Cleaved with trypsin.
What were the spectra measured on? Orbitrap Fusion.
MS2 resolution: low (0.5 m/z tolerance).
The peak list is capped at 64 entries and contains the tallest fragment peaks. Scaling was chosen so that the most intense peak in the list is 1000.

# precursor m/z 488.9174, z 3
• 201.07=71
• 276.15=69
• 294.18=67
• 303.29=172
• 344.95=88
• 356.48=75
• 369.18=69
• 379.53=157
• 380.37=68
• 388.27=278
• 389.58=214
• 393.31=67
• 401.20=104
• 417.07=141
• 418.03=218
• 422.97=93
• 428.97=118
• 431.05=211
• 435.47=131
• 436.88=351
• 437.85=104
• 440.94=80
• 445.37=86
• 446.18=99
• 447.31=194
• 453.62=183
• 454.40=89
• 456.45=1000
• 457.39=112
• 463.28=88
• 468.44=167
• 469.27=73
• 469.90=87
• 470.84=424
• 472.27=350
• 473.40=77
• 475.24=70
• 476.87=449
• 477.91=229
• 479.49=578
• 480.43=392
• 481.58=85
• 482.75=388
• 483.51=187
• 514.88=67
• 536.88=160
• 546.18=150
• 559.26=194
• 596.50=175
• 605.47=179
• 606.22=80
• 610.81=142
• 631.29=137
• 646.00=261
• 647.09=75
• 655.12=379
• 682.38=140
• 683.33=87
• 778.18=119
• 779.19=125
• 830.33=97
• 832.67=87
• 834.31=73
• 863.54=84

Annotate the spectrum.
445.37  y4
559.26  y5
834.31  y8
418.03  y8++
536.88  y10++
605.47  y11++
655.12  y12++
436.88  y12+++
393.31  b4
631.29  b6
388.27  b8++
453.62  b9++
546.18  b11++

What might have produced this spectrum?
GVVHTHSGMNAQVK
Estimated confidence: very high

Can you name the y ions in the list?
y4, y5, y8, y10, y11 and y12.